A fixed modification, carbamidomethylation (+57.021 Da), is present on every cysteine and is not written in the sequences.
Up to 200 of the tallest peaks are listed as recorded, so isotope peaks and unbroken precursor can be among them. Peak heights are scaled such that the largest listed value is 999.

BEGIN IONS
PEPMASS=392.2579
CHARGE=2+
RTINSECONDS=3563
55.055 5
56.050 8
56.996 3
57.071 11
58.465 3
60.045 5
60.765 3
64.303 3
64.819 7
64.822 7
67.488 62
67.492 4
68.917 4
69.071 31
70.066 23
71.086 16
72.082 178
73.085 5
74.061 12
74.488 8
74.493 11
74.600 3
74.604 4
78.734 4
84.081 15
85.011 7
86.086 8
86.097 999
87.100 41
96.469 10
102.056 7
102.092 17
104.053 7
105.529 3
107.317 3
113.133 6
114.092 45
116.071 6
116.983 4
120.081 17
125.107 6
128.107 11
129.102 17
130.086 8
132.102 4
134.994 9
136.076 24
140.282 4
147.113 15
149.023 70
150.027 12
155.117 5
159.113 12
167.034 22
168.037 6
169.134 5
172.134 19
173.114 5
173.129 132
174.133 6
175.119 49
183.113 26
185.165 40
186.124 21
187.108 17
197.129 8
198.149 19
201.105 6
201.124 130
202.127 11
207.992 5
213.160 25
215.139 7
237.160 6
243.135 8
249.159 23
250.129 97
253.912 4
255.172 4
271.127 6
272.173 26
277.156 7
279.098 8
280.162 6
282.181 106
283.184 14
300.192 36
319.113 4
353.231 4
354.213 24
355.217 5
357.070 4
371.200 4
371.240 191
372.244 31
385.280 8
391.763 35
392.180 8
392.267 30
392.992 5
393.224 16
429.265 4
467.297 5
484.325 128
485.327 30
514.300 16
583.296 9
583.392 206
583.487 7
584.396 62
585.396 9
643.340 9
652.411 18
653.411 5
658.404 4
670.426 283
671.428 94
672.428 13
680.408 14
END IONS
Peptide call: ISVIPVR
Confidence: 0.98
Alternatives: none
Molecular formula: C36H66N10O9
Precursor error: -0.2 ppm
Share of listed intensity explained: 74%
Bond coverage: 5 of 6
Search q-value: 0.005
Protein: Small ribosomal subunit protein uS5 (WBGene00106788, A0A454XPP7)
Position in protein: 158-164
Organism: Pristionchus pacificus
Measured neutral mass: 782.501 Da
Order taken from the database: P5-V6
Fragment matches:
86.10 → immonium L/I
670.43 → y6
583.39 → y5
371.24 → y3
72.08 → immonium V
173.13 → a2
201.12 → b2
484.33 → y4
282.18 → b3-H2O
671.43 → y6 iso1
584.40 → y5 iso1
175.12 → y1
87.10 → immonium L/I iso1
185.17 → internal VI-CO
300.19 → b3
372.24 → y3 iso1
485.33 → y4 iso1
183.11 → b2-H2O
213.16 → internal VI
354.21 → y3-NH3
70.07 → immonium P
652.41 → y6-H2O
187.11 → internal SV
283.18 → b3-H2O iso1
672.43 → y6 iso2
159.11 → internal SV-CO
202.13 → b2 iso1
585.40 → y5 iso2
197.13 → internal PV
174.13 → a2 iso1
355.22 → y3-NH3 iso1
467.30 → y4-NH3
73.09 → immonium V iso1
169.13 → internal PV-CO
60.05 → immonium S
653.41 → y6-H2O iso1
353.23 → y3-H2O

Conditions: Organisms in this study: Caenorhabditis briggsae and Pristionchus pacificus. The study tests whether the nematode GTSF-1 binds the RNA-dependent RNA polymerase RRF-3, rather than PIWI, across nematode species, and maps the binding domain. Immunoprecipitation with mass spectrometry of GTSF-1 from gravid adult lysates of C. briggsae and P. pacificus was compared with rabbit IgG control pull-downs or gtsf-1 deletion animals, with 4 biological replicates. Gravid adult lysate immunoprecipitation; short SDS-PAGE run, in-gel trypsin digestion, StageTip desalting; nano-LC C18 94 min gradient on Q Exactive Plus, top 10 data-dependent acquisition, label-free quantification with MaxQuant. Sample details: material: whole animals (gravid adults); genotype: wild type; treatment: IgG control (rabbit IgG); time: adult; extract: immunoprecipitation. Proteins were proteolysed with trypsin. Instrument: Q Exactive Plus; fragmentation: HCD.